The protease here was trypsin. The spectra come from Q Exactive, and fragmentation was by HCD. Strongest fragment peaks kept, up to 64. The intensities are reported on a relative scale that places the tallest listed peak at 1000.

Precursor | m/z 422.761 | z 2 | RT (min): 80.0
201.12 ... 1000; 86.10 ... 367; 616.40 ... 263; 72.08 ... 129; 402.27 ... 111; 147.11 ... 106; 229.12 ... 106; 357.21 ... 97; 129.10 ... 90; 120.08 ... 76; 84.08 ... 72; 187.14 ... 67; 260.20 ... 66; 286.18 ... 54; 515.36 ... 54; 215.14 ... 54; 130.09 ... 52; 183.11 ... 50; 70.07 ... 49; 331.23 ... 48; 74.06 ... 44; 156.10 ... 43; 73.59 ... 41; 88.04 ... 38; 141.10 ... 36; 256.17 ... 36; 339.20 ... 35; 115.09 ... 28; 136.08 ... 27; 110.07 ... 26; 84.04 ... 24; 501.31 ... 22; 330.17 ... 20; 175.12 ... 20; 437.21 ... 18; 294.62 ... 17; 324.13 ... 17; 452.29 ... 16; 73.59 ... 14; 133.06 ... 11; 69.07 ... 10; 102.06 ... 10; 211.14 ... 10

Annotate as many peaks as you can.
* 147.11 = y1 +K
* 260.20 = y2 +L
* 331.23 = y3 +A
* 402.27 = y4 +A
* 515.36 = y5 +I
* 616.40 = y6 +T
* 229.12 = b2 +DI
* 330.17 = b3 +T
* 129.10 = y1-H2O
* 130.09 = y1-NH3
* 88.04 = a1
* 201.12 = a2
* 187.14 = int(IT-CO)
* 215.14 = int(IT)
* 256.17 = int(IAA)
* 286.18 = int(TIA)
* 357.21 = int(TIAA)
* 74.06 = imm T
* 84.08 = imm K-NH3
* 86.10 = imm L/I

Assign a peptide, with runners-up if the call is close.
DITIAALK
Assignment confidence: near certain, 99%

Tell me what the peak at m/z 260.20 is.
m/z 260.20 is due to y2, that is, the last 2 residues (LK), charge 1+.